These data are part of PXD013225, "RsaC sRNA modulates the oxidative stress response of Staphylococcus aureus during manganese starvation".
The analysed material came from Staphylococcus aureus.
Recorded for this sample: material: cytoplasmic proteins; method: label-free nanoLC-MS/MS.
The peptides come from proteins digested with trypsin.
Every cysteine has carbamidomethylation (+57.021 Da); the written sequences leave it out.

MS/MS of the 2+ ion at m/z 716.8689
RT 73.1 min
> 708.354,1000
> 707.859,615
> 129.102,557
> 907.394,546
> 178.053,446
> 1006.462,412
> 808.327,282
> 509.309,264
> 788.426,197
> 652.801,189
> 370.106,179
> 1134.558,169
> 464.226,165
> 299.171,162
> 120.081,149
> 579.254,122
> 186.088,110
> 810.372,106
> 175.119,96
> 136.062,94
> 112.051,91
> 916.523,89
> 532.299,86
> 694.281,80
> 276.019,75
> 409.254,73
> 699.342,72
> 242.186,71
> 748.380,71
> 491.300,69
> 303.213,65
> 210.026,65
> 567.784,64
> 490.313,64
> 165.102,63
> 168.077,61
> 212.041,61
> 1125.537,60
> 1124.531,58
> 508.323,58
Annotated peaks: 168.077 b2-18, 175.119 y1, 186.088 b2, 242.186 int(LK), 299.171 b3, 409.254 b4-18, 464.226 y4, 508.323 b5-18, 509.309 b5-17, 567.784 y10^2+, 579.254 y5, 694.281 y6, 707.859 parent-18^2+, 708.354 parent-17^2+, 808.327 y7, 907.394 y8, 1006.462 y9, 1134.558 y10
Peptide: QGLKVVNDDMTGR (prob. 90%)
Theoretical neutral mass: 1431.7140 Da | Explained intensity: 60% | Cleavages seen: 9 of 12 | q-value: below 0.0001 | Species: Staphylococcus aureus | Residues whose order the peaks leave open: Q1-G2, M10-G12